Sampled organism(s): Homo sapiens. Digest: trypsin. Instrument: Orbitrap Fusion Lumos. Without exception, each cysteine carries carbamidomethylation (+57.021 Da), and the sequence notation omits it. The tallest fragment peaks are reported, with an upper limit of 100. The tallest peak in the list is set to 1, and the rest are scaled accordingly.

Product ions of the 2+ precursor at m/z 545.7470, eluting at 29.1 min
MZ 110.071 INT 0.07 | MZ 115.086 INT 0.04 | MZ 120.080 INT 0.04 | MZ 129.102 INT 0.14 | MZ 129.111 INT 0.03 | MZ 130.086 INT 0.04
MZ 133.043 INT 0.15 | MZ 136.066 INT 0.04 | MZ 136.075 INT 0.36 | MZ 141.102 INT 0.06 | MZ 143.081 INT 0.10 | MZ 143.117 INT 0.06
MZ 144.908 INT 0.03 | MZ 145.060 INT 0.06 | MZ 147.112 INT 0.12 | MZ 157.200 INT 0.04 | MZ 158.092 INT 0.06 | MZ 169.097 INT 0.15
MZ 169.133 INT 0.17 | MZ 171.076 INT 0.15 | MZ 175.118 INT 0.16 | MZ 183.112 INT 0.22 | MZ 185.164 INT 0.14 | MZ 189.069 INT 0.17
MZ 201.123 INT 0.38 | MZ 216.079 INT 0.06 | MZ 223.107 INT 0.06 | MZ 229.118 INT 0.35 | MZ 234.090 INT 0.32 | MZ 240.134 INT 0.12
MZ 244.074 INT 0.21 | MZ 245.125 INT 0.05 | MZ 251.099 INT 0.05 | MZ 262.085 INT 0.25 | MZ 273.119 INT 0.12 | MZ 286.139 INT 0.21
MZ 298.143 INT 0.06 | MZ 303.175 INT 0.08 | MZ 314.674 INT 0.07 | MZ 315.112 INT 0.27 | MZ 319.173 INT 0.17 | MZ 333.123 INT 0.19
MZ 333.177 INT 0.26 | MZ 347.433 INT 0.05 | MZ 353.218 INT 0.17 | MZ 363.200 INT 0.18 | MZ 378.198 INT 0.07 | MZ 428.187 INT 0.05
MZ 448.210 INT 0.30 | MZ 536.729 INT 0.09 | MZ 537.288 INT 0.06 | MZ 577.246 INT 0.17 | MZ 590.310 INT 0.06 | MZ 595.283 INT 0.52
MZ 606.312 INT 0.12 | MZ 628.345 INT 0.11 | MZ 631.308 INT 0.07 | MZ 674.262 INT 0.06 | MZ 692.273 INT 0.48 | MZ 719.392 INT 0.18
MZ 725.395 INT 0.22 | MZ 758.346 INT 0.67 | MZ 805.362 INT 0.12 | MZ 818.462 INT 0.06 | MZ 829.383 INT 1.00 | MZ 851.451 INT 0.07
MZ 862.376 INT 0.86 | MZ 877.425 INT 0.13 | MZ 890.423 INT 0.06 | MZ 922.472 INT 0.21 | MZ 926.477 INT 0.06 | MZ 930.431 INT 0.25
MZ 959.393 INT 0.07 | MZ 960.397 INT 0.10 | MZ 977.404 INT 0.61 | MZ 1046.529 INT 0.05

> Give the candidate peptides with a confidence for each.
LDGLDEDGEK
Conf.: almost certain, 99%
Lower-ranked matches: none

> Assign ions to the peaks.
147.112 (y1), 333.177 (y3), 448.210 (y4), 577.246 (y5), 692.273 (y6), 805.362 (y7), 862.376 (y8), 977.404 (y9), 229.118 (b2), 286.139 (b3), 129.102 (y1-18), 130.086 (y1-17), 674.262 (y6-18), 959.393 (y9-18), 201.123 (a2)
Likely also present: CTAYFEGSR, 2+, precursor 545.73. Ions: 175.118 (y1), 262.085 (b2), 319.173 (y3), 333.123 (b3), 595.283 (y5), 758.346 (y6), 829.383 (y7), 930.431 (y8)